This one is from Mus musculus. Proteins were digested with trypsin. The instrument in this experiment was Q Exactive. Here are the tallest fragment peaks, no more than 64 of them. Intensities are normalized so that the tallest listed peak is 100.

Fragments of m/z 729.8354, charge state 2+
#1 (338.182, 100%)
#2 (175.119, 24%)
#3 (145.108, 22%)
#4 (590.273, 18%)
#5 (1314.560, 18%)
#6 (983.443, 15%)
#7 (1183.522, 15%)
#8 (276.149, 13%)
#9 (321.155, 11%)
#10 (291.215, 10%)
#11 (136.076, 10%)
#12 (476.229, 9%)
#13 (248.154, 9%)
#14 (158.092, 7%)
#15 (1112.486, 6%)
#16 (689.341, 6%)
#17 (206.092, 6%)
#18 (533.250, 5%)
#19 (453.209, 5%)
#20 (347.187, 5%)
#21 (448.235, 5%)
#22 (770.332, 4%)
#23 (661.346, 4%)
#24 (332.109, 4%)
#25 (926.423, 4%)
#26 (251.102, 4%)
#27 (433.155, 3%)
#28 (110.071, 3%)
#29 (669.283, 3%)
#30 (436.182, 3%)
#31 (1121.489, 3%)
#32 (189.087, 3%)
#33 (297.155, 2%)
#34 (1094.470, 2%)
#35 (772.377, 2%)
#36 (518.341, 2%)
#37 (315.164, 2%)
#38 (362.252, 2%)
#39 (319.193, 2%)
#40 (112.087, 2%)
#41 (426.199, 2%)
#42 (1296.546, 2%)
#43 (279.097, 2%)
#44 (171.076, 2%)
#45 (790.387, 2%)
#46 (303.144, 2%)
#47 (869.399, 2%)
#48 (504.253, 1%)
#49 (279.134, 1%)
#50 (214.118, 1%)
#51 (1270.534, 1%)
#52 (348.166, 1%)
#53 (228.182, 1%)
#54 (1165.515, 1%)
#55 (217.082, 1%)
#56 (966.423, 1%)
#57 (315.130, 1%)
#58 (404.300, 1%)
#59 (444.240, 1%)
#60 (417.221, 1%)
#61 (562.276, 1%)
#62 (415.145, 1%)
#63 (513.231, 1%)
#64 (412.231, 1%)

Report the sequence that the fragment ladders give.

Precursor m/z 729.8354, charge 2+, neutral mass 1457.656 Da.

y series | from C-terminus | start H2O + H+ (19.018):
y1 175.119: +156.101 = R
y2 338.182: +163.063 = Y
y3 453.209: +115.027 = D
y5 669.283: +216.074 = tentatively D + T, or E + S, order unknown
y6 770.332: +101.049 = T
y7 869.399: +99.067 = V
y8 926.423: +57.024 = G
y9 983.443: +57.020 = G
y10 1112.486: +129.043 = E
y11 1183.522: +71.036 = A
Step from the final y ion to the whole peptide (MH+): 275.14 = M with the terminal +144.10

b series | from N-terminus | start H+ (1.007):
b1 276.149: +275.142 = M with the terminal +144.10
b2 347.187: +71.038 = A
b3 476.229: +129.042 = E
b4 533.250: +57.021 = G
b5 590.273: +57.023 = G
b6 689.341: +99.068 = V
b7 790.387: +101.046 = T
b ion 1121.489: +331.102 = an unresolved gap
From: last b ion; to: whole peptide (MH+ - H2O); difference: 319.16 = tentatively R + Y, order unknown

So far the sequence reads [+144.1021]-MAEGGVT{216.074}DYR, with masses in place of the unread parts.

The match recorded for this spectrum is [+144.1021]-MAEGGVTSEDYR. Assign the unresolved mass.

- SE: calculated 216.075, observed 216.074
Whole peptide: calculated 1457.658 Da, measured 1457.656.

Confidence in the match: very high, 99%
Annotation: [(112.087, "immonium R-NH3"), (136.076, "immonium Y"), (145.108, "cleaved tag"), (158.092, "y(1)-NH3"), (171.076, "internal-TS-H2O"), (175.119, "y(1)"), (189.087, "internal-TS"), (214.118, "internal-GGV"), (217.082, "internal-SE"), (248.154, "a(1)"), (251.102, "internal-DY-CO"), (276.149, "b(1)"), (279.097, "internal-DY"), (315.130, "internal-AEGG"), (315.164, "internal-GGVT"), (319.193, "a(2)"), (321.155, "y(2)-NH3"), (332.109, "internal-SED"), (338.182, "y(2)"), (347.187, "b(2)"), (426.199, "y(7)-H2O²⁺"), (433.155, "internal-TSED"), (436.182, "y(3)-NH3"), (448.235, "a(3)"), (453.209, "y(3)"), (476.229, "b(3)"), (533.250, "b(4)"), (562.276, "a(5)"), (590.273, "b(5)"), (661.346, "a(6)"), (669.283, "y(5)"), (689.341, "b(6)"), (770.332, "y(6)"), (772.377, "b(7)-H2O"), (790.387, "b(7)"), (869.399, "y(7)"), (926.423, "y(8)"), (966.423, "y(9)-NH3"), (983.443, "y(9)"), (1094.470, "y(10)-H2O"), (1112.486, "y(10)"), (1121.489, "b(10)"), (1165.515, "y(11)-H2O"), (1183.522, "y(11)")]